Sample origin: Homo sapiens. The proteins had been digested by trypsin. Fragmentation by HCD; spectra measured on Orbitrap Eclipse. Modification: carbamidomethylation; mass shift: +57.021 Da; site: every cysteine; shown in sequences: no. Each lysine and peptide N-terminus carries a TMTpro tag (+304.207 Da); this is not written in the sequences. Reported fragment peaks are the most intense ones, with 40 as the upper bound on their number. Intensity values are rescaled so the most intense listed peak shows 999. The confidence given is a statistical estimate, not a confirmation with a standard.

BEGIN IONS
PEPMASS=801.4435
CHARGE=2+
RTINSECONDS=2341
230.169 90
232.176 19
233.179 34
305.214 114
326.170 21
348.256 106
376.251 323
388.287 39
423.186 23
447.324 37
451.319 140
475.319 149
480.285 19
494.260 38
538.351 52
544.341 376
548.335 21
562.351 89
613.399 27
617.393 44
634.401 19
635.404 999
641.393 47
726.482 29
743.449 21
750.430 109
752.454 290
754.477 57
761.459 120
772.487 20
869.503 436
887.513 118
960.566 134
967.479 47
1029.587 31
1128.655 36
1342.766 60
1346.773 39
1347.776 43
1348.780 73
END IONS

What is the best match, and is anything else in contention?
AVS[+79.9663]PLDPSK (confidence 0.99)

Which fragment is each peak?
  635.404 y3
  869.503 b6-H3PO4
  544.341 b3-H3PO4
  376.251 b1
  752.454 precursor-H3PO4^2
  475.319 b2
  451.319 y1
  960.566 y6
  305.214 tag ion
  750.430 y4
  348.256 a1
  754.477 b5-H3PO4
  538.351 y2
  641.393 b4-H3PO4
  967.479 b6
  617.393 y3-H2O
  447.324 a2
  1128.655 y8-H3PO4
  1029.587 y7-H3PO4
  326.170 internal PLD

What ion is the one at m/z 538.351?
The peak at m/z 538.351 comes from y2, that is, the last 2 residues (SK), charge 1+.

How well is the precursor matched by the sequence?
That is an error of +0.1 ppm, since the calculated m/z is 801.4434.

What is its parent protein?
AT-rich interactive domain-containing protein 5B (ARID5B, Q14865), residues 1030 to 1038.

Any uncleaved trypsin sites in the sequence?
Missed cleavages: none.